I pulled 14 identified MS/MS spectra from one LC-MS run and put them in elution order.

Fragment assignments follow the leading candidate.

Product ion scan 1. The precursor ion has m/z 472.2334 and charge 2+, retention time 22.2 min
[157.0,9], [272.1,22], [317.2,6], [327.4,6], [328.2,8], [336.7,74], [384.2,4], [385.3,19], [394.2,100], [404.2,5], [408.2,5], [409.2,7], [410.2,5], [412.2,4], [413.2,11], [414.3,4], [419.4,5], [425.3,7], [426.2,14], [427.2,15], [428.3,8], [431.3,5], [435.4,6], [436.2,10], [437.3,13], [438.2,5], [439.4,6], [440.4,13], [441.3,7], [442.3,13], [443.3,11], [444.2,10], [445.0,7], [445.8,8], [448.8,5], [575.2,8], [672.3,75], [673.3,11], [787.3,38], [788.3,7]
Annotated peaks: 317.2 is y3, 404.2 is y4, 575.2 is y6, 672.3 is y7, 336.7 is y7^2, 787.3 is y8, 394.2 is y8^2, 157.0 is b2, 272.1 is b3, 385.3 is y8-H2O^2, 673.3 is y7 M+1, 788.3 is y8 M+1
First choice: GVDPNGSAAR [very strong, 99%]
Modifications: none
Mass error: +0.4 ppm

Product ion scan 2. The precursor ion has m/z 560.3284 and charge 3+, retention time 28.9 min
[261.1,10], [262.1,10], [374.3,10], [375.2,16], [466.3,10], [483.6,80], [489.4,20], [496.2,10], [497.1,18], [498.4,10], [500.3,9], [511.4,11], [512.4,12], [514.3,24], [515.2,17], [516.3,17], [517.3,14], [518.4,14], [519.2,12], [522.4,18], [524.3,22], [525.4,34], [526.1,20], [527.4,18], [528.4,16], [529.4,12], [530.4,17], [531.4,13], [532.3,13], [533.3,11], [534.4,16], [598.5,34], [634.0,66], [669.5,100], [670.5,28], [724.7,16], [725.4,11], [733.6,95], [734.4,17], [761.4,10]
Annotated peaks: 512.4 is y9^2, 598.5 is y11^2, 634.0 is y12^2, 669.5 is y13^2, 733.6 is y14^2, 466.3 is b5-H2O, 527.4 is y4 or b11^2
First choice: NVQAAATKPTAVVRPR [strong, 90%]
Modifications: none
Mass error: -0.3 ppm

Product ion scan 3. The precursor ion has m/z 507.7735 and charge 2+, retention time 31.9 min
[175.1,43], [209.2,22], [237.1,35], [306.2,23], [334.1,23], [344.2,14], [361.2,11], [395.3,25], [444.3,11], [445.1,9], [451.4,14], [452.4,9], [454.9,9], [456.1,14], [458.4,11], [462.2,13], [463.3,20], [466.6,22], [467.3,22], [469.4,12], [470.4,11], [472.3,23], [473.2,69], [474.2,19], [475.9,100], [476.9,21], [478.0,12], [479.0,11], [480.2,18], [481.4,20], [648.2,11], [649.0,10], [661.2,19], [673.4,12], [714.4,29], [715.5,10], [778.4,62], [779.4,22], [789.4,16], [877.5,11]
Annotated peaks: 175.1 is y1, 778.4 is y6, 877.5 is y7, 237.1 is b2, 467.3 is b4, 209.2 is a2, 779.4 is y6 M+1
First choice: HVTEM[+15.9949]LLR [very strong, 98%]
Modifications: oxidation on M5
Mass error: -0.3 ppm

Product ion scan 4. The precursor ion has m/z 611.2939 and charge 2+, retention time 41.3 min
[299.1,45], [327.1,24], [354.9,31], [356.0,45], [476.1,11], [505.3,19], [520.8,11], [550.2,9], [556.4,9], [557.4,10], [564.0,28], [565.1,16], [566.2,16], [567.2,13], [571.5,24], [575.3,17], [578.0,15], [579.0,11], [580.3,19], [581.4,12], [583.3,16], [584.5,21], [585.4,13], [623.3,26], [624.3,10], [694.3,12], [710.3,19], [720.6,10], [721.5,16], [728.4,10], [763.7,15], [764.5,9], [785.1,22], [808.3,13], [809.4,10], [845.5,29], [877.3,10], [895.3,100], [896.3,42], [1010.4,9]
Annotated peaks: 476.1 is y4, 623.3 is y5, 694.3 is y6, 808.3 is y7, 895.3 is y8, 327.1 is b2, 299.1 is a2, 624.3 is y5 M+1, 896.3 is y8 M+1
First choice: YYSNAFETVK [very strong, 99%]
Modifications: none
Mass error: +1.5 ppm

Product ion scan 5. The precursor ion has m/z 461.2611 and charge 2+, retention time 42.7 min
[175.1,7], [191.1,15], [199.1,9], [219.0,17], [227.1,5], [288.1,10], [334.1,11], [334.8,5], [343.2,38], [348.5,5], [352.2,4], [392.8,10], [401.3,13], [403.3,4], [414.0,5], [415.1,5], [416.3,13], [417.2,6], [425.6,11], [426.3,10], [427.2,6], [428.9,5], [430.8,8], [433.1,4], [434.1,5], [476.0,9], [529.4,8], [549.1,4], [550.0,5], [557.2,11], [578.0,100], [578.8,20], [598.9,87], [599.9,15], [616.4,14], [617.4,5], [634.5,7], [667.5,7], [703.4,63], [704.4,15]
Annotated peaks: 175.1 is y1, 401.3 is y3, 529.4 is y4, 616.4 is y5, 703.4 is y6, 352.2 is y6^2, 219.0 is b2, 634.5 is b6, 343.2 is y6-H2O^2, 191.1 is a2, 288.1 is y2 or b3-H2O, 704.4 is y6 M+1
First choice: AFSSQLLR [very strong, 99%]
Modifications: none
Mass error: -0.3 ppm

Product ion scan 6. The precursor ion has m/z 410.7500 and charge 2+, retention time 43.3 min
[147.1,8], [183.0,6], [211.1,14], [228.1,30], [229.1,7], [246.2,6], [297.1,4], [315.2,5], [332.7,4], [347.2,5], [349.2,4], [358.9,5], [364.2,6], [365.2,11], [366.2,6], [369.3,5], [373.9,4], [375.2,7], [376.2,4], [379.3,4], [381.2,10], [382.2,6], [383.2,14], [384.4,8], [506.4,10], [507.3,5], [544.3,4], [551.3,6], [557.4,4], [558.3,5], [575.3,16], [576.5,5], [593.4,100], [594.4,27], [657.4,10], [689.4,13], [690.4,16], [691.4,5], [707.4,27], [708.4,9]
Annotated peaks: 147.1 is y1, 246.2 is y2, 506.4 is y4, 593.4 is y5, 707.4 is y6, 228.1 is b2, 315.2 is b3, 575.3 is b5, 375.2 is y3-H2O, 689.4 is y6-H2O, 690.4 is y6-NH3, 211.1 is b2-NH3, 297.1 is b3-H2O, 557.4 is b5-H2O, 558.3 is b5-NH3, 657.4 is b6-NH3, 576.5 is b5 M+1, 594.4 is y5 M+1, 691.4 is y6-NH3 M+1, 708.4 is y6 M+1
First choice: LNSLFVK [very strong, 99%]
Modifications: none
Mass error: +0.0 ppm

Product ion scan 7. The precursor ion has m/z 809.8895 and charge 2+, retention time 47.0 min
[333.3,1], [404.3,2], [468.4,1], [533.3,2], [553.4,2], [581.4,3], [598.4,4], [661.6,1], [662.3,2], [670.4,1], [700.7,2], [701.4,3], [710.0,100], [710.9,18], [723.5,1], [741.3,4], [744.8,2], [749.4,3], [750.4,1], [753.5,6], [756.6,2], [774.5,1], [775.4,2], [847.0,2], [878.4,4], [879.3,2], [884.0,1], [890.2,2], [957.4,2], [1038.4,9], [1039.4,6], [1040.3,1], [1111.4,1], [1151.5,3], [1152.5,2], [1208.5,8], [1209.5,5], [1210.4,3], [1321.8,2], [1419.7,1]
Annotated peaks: 404.3 is y4, 662.3 is y6, 749.4 is y7, 878.4 is y8, 1038.4 is y9, 1151.5 is y10, 1208.5 is y11, 710.0 is y13^2, 753.5 is y14^2, 581.4 is b6, 741.3 is b7, 723.5 is b7-H2O, 750.4 is y7 M+1, 879.3 is y8 M+1, 1039.4 is y9 M+1, 1152.5 is y10 M+1, 1209.5 is y11 M+1
First choice: LSPLGLC[+57.0215]ESEEASAR [very strong, 99%]
Modifications: carbamidomethylation on C7
Mass error: -1.5 ppm

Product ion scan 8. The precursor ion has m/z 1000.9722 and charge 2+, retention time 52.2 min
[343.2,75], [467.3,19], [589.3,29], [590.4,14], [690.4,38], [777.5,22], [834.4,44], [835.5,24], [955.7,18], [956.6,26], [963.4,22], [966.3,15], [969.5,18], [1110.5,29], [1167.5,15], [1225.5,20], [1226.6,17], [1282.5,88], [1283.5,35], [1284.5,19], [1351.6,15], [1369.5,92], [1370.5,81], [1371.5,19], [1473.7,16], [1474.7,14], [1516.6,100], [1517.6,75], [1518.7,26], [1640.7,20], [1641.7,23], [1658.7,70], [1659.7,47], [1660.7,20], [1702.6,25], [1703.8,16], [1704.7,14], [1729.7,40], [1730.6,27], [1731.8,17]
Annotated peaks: 343.2 is y3, 589.3 is y5, 690.4 is y6, 777.5 is y7, 834.4 is y8, 963.4 is y9, 1110.5 is y10, 1225.5 is y11, 1282.5 is y12, 1369.5 is y13, 1516.6 is y14, 1702.6 is y16, 1167.5 is b11, 1658.7 is b16, 1729.7 is b17, 1351.6 is y13-H2O, 956.6 is y18-H2O^2, 467.3 is b5-H2O, 1640.7 is b16-H2O, 1641.7 is b16-NH3, 590.4 is y5 M+1, 835.5 is y8 M+1, 1226.6 is y11 M+1, 1283.5 is y12 M+1, 1370.5 is y13 M+1, 1517.6 is y14 M+1, 1659.7 is b16 M+1, 1703.8 is y16 M+1, 1730.6 is b17 M+1
First choice: AQVSVFSGDM[+15.9949]EGSTFVAPR [very strong, 99%]
Modifications: oxidation on M10
Mass error: -0.5 ppm

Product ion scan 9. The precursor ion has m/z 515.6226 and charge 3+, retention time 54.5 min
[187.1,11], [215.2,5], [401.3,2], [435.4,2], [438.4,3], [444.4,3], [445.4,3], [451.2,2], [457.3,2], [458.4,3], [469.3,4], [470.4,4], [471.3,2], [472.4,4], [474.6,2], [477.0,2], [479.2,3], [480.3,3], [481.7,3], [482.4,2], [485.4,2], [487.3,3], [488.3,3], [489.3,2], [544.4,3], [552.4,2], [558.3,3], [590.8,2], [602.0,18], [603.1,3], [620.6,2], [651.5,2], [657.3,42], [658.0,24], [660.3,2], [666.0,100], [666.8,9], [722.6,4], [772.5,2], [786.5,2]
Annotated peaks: 558.3 is y5, 657.3 is y6, 772.5 is y7, 544.4 is y10^2, 602.0 is y11^2, 666.0 is y12^2, 722.6 is y13^2, 215.2 is b2, 458.4 is b4, 187.1 is a2
First choice: TLQDSIDDVLIGKK [very strong, 99%]
Modifications: none
Mass error: +0.2 ppm

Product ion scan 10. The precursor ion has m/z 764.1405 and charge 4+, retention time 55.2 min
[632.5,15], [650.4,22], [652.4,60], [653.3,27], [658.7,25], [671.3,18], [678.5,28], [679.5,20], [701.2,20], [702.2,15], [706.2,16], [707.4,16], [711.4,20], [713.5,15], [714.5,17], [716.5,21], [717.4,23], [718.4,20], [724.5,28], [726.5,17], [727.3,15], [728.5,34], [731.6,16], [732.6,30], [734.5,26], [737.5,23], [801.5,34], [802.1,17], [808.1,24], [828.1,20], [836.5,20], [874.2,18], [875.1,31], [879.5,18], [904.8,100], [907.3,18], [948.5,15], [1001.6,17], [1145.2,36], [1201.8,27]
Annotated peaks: 652.4 is y6, 802.1 is y16^2, 726.5 is b13^2, 808.1 is b14^2, 1001.6 is b19^2, 1145.2 is b22^2, 1201.8 is b23^2, 801.5 is b23^3, 904.8 is b26^3, 836.5 is y8 or b15^2, 653.3 is y6 M+1
First choice: KQDITNHPMVMVGYGSGDASEAIPIVPVK [strong, 90%]
Modifications: none
Mass error: -1.1 ppm

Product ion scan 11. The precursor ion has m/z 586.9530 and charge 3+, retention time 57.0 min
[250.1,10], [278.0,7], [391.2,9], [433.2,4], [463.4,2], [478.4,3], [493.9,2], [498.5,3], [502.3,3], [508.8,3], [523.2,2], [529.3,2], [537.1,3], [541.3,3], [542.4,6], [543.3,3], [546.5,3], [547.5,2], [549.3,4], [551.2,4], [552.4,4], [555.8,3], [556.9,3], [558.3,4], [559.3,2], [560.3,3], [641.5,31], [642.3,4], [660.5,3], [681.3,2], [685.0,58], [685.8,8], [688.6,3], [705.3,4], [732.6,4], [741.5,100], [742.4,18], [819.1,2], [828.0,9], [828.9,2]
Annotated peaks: 641.5 is y10^2, 685.0 is y11^2, 741.5 is y12^2, 278.0 is b2, 391.2 is b3, 478.4 is b4, 250.1 is a2
First choice: NYLSPEEWSHVLER [strong, 90%]
Modifications: none
Mass error: -0.1 ppm

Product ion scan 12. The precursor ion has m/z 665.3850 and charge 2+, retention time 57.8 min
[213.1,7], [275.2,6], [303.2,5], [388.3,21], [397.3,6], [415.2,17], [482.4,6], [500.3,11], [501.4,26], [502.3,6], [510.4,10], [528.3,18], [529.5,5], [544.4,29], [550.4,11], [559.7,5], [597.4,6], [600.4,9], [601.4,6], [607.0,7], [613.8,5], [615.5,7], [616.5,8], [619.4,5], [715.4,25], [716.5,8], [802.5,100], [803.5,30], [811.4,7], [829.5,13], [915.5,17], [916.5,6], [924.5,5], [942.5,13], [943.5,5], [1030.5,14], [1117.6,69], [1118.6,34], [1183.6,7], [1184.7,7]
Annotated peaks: 275.2 is y2, 388.3 is y3, 501.4 is y4, 600.4 is y5, 715.4 is y6, 802.5 is y7, 915.5 is y8, 1030.5 is y9, 1117.6 is y10, 213.1 is b2, 415.2 is b4, 528.3 is b5, 829.5 is b8, 942.5 is b9, 1183.6 is b11, 550.4 is y10-H2O^2, 607.0 is y11-H2O^2, 397.3 is b4-H2O, 510.4 is b5-H2O, 597.4 is b6-H2O, 811.4 is b8-H2O, 924.5 is b9-H2O, 500.3 is a5, 502.3 is y4 M+1, 529.5 is b5 M+1, 716.5 is y6 M+1, 803.5 is y7 M+1, 916.5 is y8 M+1, 943.5 is b9 M+1, 1118.6 is y10 M+1, 1184.7 is b11 M+1
First choice: VLSDISDVILQK [very strong, 99%]
Modifications: none
Mass error: +0.2 ppm

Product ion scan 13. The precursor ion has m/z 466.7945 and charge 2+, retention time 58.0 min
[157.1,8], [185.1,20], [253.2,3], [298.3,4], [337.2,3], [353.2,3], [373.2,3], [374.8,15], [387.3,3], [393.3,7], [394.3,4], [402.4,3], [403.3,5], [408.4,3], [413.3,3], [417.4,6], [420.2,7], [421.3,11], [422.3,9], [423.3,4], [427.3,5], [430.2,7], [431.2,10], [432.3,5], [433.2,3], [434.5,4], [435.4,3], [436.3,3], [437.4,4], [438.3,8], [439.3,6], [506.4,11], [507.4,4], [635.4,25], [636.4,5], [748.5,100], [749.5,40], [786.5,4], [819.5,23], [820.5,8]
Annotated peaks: 393.3 is y3, 506.4 is y4, 635.4 is y5, 748.5 is y6, 374.8 is y6^2, 819.5 is y7, 185.1 is b2, 298.3 is b3, 427.3 is b4, 786.5 is b7, 157.1 is a2, 507.4 is y4 M+1, 636.4 is y5 M+1, 749.5 is y6 M+1, 820.5 is y7 M+1
First choice: IALEIFVK [very strong, 99%]
Modifications: none
Mass error: +0.2 ppm

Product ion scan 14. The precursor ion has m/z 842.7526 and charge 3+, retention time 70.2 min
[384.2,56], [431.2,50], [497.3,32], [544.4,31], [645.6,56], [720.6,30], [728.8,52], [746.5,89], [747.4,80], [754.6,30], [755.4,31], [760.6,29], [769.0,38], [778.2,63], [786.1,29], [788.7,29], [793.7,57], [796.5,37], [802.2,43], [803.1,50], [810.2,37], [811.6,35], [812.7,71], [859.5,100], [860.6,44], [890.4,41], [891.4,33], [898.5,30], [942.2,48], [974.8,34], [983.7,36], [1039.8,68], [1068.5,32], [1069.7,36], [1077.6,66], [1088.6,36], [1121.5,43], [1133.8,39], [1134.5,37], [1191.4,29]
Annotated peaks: 431.2 is y4, 544.4 is y5, 746.5 is y7, 859.5 is y8, 1121.5 is b10, 778.2 is b14^2, 1133.8 is b21^2, 769.0 is b14-H2O^2, 645.6 is y6 or y12^2, 860.6 is y8 M+1
First choice: LPYTLEDM[+15.9949]AADGM[+15.9949]NLLTTLGINK [strong, 90%]
Modifications: oxidation on M8 and oxidation on M13
Mass error: -1.3 ppm

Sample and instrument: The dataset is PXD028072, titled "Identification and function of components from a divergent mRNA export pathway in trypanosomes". The origin of the sample is Trypanosoma cruzi Dm28c. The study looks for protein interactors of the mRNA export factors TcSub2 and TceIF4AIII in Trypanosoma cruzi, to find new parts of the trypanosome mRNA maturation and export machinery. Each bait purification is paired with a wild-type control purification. Experimental condition: strain: Dm28c; genotype: wild type. Cleavage enzyme: trypsin. Note that the instrument was LTQ Orbitrap XL ETD. Low-resolution MS/MS; allow 0.5 m/z on fragment masses.